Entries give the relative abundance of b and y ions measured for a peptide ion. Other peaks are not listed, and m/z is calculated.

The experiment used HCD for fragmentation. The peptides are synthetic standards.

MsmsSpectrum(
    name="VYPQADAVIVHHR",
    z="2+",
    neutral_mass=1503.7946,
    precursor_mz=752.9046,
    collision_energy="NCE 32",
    mz=np.array([175.119, 263.139, 312.178, 380.732, 416.251, 449.237, 509.283, 548.305, 559.287, 573.312, 621.839, 661.389, 703.370, 745.352, 760.458, 831.495, 844.420, 946.522, 957.504, 1017.559, 1145.617, 1242.670]),
    intensity=np.array([128, 71, 138, 12, 18, 212, 27, 197, 16, 83, 999, 276, 79, 16, 179, 260, 15, 263, 17, 517, 101, 250]),
    label=["y(1)", "b(2)", "y(2)", "y(6)²⁺", "y(7)²⁺", "y(3)", "y(9)²⁺", "y(4)", "b(5)", "y(10)²⁺", "y(11)²⁺", "y(5)", "y(12)²⁺", "b(7)", "y(6)", "y(7)", "b(8)", "y(8)", "b(9)", "y(9)", "y(10)", "y(11)"]
)

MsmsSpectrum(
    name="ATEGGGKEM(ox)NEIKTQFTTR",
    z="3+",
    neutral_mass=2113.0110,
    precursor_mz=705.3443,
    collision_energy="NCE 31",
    mz=np.array([173.092, 175.119, 276.167, 302.135, 359.156, 377.214, 441.246, 497.788, 524.283, 560.732, 601.294, 619.330, 652.341, 692.848, 730.337, 731.846, 753.389, 757.369, 821.417, 849.928, 878.438, 881.484, 906.949, 971.470, 994.568, 1021.994, 1120.458, 1123.611, 1233.542, 1237.654]),
    intensity=np.array([426, 135, 39, 47, 32, 69, 229, 153, 213, 85, 41, 49, 277, 73, 32, 25, 999, 139, 57, 132, 270, 653, 794, 587, 191, 26, 75, 37, 50, 54]),
    label=["b(2)", "y(1)", "y(2)", "b(3)", "b(4)", "y(3)", "y(7)²⁺", "y(8)²⁺", "y(4)", "b(11)²⁺", "b(7)", "y(10)²⁺", "y(5)", "y(11)²⁺", "b(8)", "b(14)²⁺", "y(6)", "y(12)²⁺", "y(13)²⁺", "y(14)²⁺", "y(15)²⁺", "y(7)", "y(16)²⁺", "y(17)²⁺", "y(8)", "y(18)²⁺", "b(11)", "y(9)", "b(12)", "y(10)"]
)

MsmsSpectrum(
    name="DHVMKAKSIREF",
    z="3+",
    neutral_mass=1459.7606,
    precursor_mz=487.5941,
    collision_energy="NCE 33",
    mz=np.array([166.086, 226.119, 253.093, 282.661, 306.152, 341.671, 352.162, 390.224, 405.718, 425.743, 451.230, 483.202, 489.790, 555.310, 564.314, 604.845, 611.297, 648.348, 651.346, 673.374, 682.334, 779.441, 850.478, 978.573]),
    intensity=np.array([145, 11, 999, 6, 22, 37, 340, 117, 142, 69, 81, 71, 202, 357, 129, 532, 30, 11, 630, 16, 37, 159, 144, 34]),
    label=["y(1)", "y(3)²⁺", "b(2)", "y(4)²⁺", "b(5)²⁺", "b(6)²⁺", "b(3)", "y(6)²⁺", "b(7)²⁺", "y(7)²⁺", "y(3)", "b(4)", "y(8)²⁺", "y(9)²⁺", "y(4)", "y(10)²⁺", "b(5)", "b(11)²⁺", "y(5)", "y(11)²⁺", "b(6)", "y(6)", "y(7)", "y(8)"]
)

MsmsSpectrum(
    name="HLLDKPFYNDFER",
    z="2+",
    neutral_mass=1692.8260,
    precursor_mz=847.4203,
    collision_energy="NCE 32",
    mz=np.array([175.119, 251.150, 364.234, 451.230, 479.261, 566.257, 607.356, 608.293, 680.300, 722.349, 778.891, 843.363, 990.432, 1087.484, 1215.579, 1330.606, 1443.690, 1556.774]),
    intensity=np.array([162, 999, 159, 197, 229, 22, 131, 37, 37, 27, 49, 40, 53, 909, 417, 208, 443, 65]),
    label=["y(1)", "b(2)", "b(3)", "y(3)", "b(4)", "y(4)", "b(5)", "y(9)²⁺", "y(5)", "y(11)²⁺", "y(12)²⁺", "y(6)", "y(7)", "y(8)", "y(9)", "y(10)", "y(11)", "y(12)"]
)

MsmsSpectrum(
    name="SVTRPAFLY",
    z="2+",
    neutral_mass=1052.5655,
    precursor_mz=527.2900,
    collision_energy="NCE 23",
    mz=np.array([182.081, 187.108, 288.155, 295.165, 380.211, 436.753, 442.234, 444.257, 610.324, 612.346, 759.415, 766.425, 867.472, 872.499]),
    intensity=np.array([647, 113, 11, 227, 93, 435, 14, 83, 62, 64, 685, 18, 340, 999]),
    label=["y(1)", "b(2)", "b(3)", "y(2)", "b(7)²⁺", "b(8)²⁺", "y(3)", "b(4)", "y(5)", "b(6)", "b(7)", "y(6)", "y(7)", "b(8)"]
)

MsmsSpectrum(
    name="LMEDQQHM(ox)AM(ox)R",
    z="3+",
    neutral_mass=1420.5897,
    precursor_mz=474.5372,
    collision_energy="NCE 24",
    mz=np.array([175.119, 245.132, 322.154, 339.147, 374.174, 393.191, 403.176, 467.205, 524.719, 540.227, 589.240, 654.760, 677.286, 805.344]),
    intensity=np.array([36, 124, 7, 8, 11, 18, 10, 67, 173, 53, 963, 999, 39, 12]),
    label=["y(1)", "b(2)", "y(2)", "y(5)²⁺", "b(3)", "y(3)", "y(6)²⁺", "y(7)²⁺", "y(8)²⁺", "y(4)", "y(9)²⁺", "y(10)²⁺", "y(5)", "y(6)"]
)

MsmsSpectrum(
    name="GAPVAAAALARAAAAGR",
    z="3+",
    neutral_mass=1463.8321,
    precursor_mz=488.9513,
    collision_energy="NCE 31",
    mz=np.array([129.066, 175.119, 226.119, 325.187, 336.699, 372.217, 396.224, 428.759, 445.252, 464.278, 467.261, 499.796, 516.289, 535.315, 570.833, 620.368, 668.894]),
    intensity=np.array([13, 12, 24, 8, 3, 8, 10, 12, 9, 49, 8, 98, 12, 227, 999, 292, 147]),
    label=["b(2)", "y(1)", "b(3)", "b(4)", "y(7)²⁺", "y(8)²⁺", "b(5)", "y(9)²⁺", "y(5)", "y(10)²⁺", "b(6)", "y(11)²⁺", "y(6)", "y(12)²⁺", "y(13)²⁺", "y(14)²⁺", "y(15)²⁺"]
)

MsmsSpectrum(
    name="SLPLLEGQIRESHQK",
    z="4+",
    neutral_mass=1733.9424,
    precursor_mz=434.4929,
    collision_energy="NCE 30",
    mz=np.array([147.113, 201.123, 275.171, 298.176, 442.237, 449.249, 499.262, 512.283, 541.789, 606.310, 662.852, 719.394]),
    intensity=np.array([474, 450, 119, 66, 38, 141, 61, 320, 449, 512, 999, 430]),
    label=["y(1)", "b(2)", "y(2)", "b(3)", "y(11)³⁺", "y(7)²⁺", "y(4)", "y(13)³⁺", "y(9)²⁺", "y(10)²⁺", "y(11)²⁺", "y(12)²⁺"]
)

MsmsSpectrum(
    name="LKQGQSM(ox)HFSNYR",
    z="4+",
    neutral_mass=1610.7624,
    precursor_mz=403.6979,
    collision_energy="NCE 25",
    mz=np.array([175.119, 242.186, 309.489, 338.182, 343.666, 370.245, 412.196, 452.225, 457.535, 463.729, 485.714, 500.233, 529.230, 539.257, 621.770, 685.799, 686.326, 789.392, 823.385]),
    intensity=np.array([186, 74, 27, 120, 54, 36, 234, 128, 29, 38, 78, 999, 351, 483, 169, 74, 276, 24, 92]),
    label=["y(1)", "b(2)", "b(8)³⁺", "y(2)", "y(5)²⁺", "b(3)", "y(6)²⁺", "y(3)", "y(11)³⁺", "b(8)²⁺", "y(7)²⁺", "y(12)³⁺", "y(8)²⁺", "y(4)", "y(10)²⁺", "y(11)²⁺", "y(5)", "b(7)", "y(6)"]
)

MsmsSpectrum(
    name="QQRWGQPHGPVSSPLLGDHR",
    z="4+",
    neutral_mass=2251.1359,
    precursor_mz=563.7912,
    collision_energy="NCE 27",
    mz=np.array([175.119, 242.617, 299.159, 312.178, 404.227, 427.205, 482.573, 484.226, 490.260, 491.259, 509.752, 538.263, 552.618, 590.313, 597.310, 609.320, 617.831, 636.323, 679.839, 686.360, 710.394, 723.355, 784.385, 807.447, 828.424]),
    intensity=np.array([42, 33, 318, 423, 273, 79, 64, 999, 43, 38, 72, 112, 38, 56, 861, 396, 68, 102, 130, 58, 157, 979, 116, 86, 799]),
    label=["y(1)", "y(4)²⁺", "y(5)²⁺", "y(2)", "y(7)²⁺", "y(3)", "b(13)³⁺", "y(4)", "y(14)³⁺", "y(9)²⁺", "b(8)²⁺", "b(9)²⁺", "b(15)³⁺", "b(16)³⁺", "y(5)", "b(17)³⁺", "y(12)²⁺", "b(11)²⁺", "b(12)²⁺", "y(13)²⁺", "y(6)", "b(13)²⁺", "b(6)", "y(7)", "b(15)²⁺"]
)

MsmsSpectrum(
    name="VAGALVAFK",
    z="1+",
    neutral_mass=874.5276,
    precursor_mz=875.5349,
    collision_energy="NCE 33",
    mz=np.array([147.113, 171.113, 228.134, 294.181, 299.171, 365.218, 412.255, 464.287, 511.324, 577.371, 582.361, 705.429]),
    intensity=np.array([236, 87, 304, 364, 702, 645, 999, 484, 234, 152, 138, 115]),
    label=["y(1)", "b(2)", "b(3)", "y(2)", "b(4)", "y(3)", "b(5)", "y(4)", "b(6)", "y(5)", "b(7)", "y(7)"]
)

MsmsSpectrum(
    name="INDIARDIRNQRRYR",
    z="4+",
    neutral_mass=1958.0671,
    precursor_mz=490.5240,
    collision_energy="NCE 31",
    mz=np.array([175.119, 228.134, 338.182, 343.161, 350.201, 387.895, 389.725, 426.238, 446.747, 456.251, 494.283, 501.950, 534.301, 539.645, 541.305, 577.987, 581.339, 595.659, 616.002, 683.383, 798.410]),
    intensity=np.array([29, 8, 4, 7, 3, 999, 3, 7, 6, 21, 3, 7, 14, 23, 9, 30, 12, 5, 115, 4, 285]),
    label=["y(1)", "b(2)", "y(2)", "b(3)", "y(7)³⁺", "y(8)³⁺", "y(5)²⁺", "y(9)³⁺", "y(6)²⁺", "b(8)²⁺", "y(3)", "y(11)³⁺", "b(9)²⁺", "y(12)³⁺", "b(13)³⁺", "y(13)³⁺", "y(8)²⁺", "b(14)³⁺", "y(14)³⁺", "b(6)", "b(7)"]
)

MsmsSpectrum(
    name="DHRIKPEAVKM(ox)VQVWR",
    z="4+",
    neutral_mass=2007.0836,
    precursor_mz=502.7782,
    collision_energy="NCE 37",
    mz=np.array([175.119, 205.101, 253.093, 261.643, 325.690, 361.198, 374.217, 409.194, 438.738, 453.580, 460.267, 474.257, 474.262, 481.766, 522.278, 523.791, 531.300, 566.818, 587.838, 588.325, 631.340, 650.373, 679.866, 687.394, 834.429, 962.524, 1046.574]),
    intensity=np.array([996, 60, 214, 30, 398, 533, 61, 333, 59, 101, 999, 302, 302, 91, 123, 336, 74, 73, 148, 879, 93, 265, 79, 461, 121, 42, 40]),
    label=["y(1)", "b(3)²⁺", "b(2)", "b(4)²⁺", "b(5)²⁺", "y(2)", "b(6)²⁺", "b(3)", "b(7)²⁺", "y(11)³⁺", "y(3)", "b(8)²⁺", "b(12)³⁺", "y(7)²⁺", "b(4)", "b(9)²⁺", "y(8)²⁺", "y(9)²⁺", "b(10)²⁺", "y(4)", "y(10)²⁺", "b(5)", "y(11)²⁺", "y(5)", "y(6)", "y(7)", "b(9)"]
)

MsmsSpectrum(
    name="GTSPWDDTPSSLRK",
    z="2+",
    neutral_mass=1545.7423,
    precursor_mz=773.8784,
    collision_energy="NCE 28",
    mz=np.array([147.113, 159.076, 246.108, 303.214, 343.161, 416.298, 503.330, 509.762, 529.241, 590.362, 602.801, 644.267, 651.328, 687.415, 694.844, 700.826, 745.368, 759.294, 788.462, 860.342, 903.489, 1018.516, 1204.596, 1301.648, 1388.680, 1400.644]),
    intensity=np.array([21, 8, 5, 27, 9, 14, 18, 8, 16, 16, 53, 27, 999, 280, 343, 11, 16, 30, 222, 27, 154, 185, 98, 104, 13, 8]),
    label=["y(1)", "b(2)", "b(3)", "y(2)", "b(4)", "y(3)", "y(4)", "y(9)²⁺", "b(5)", "y(5)", "y(10)²⁺", "b(6)", "y(11)²⁺", "y(6)", "y(12)²⁺", "b(13)²⁺", "y(13)²⁺", "b(7)", "y(7)", "b(8)", "y(8)", "y(9)", "y(10)", "y(11)", "y(12)", "b(13)"]
)